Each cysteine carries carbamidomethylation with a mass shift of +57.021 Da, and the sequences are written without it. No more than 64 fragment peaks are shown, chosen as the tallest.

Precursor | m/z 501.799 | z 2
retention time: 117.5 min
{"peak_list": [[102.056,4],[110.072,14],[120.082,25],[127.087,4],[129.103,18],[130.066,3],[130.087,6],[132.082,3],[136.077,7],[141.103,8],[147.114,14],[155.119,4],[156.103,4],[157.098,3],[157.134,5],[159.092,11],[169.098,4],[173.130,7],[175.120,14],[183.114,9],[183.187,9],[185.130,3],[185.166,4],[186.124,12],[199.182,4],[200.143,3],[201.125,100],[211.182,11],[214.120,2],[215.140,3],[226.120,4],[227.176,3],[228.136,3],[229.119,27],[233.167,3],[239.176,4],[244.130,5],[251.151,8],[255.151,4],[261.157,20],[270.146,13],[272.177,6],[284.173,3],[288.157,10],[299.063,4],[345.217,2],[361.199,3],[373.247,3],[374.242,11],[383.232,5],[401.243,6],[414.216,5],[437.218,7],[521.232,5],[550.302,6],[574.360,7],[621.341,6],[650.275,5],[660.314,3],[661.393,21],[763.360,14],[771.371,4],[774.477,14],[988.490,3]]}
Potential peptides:
- DLLSSIINK	firm, 99%
Modified residues: none
Calculated mass: 1001.5757 Da
Bond coverage: 6 of 8
Taxon: Candida albicans
Observed mass: 1001.583 Da
Order taken from the database: D1-L2, S5-I6
Annotated peaks:
129.103	y1-H2O
130.087	y1-NH3
147.114	y1
201.125	a2
229.119	b2
244.130	y2-NH3
261.157	y2
270.146	LSS-H2O internal
288.157	LSS internal
374.242	y3
401.243	LLSS internal
574.360	y5
661.393	y6
774.477	y7
Likely interfering peptide: IHYIDELALFDR (3+), giving y1 175.120, b2 251.151, b3 414.216, y3 437.218, y4 550.302, y5 621.341, b6 771.371

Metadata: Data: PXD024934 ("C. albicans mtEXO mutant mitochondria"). Organism of origin: Candida albicans. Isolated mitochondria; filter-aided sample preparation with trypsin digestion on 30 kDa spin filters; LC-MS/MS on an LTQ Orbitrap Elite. Recorded for this sample: material: isolated mitochondria; extract: FASP trypsin digest. The proteins were cleaved with trypsin. Acquisition: HCD on LTQ Orbitrap Elite.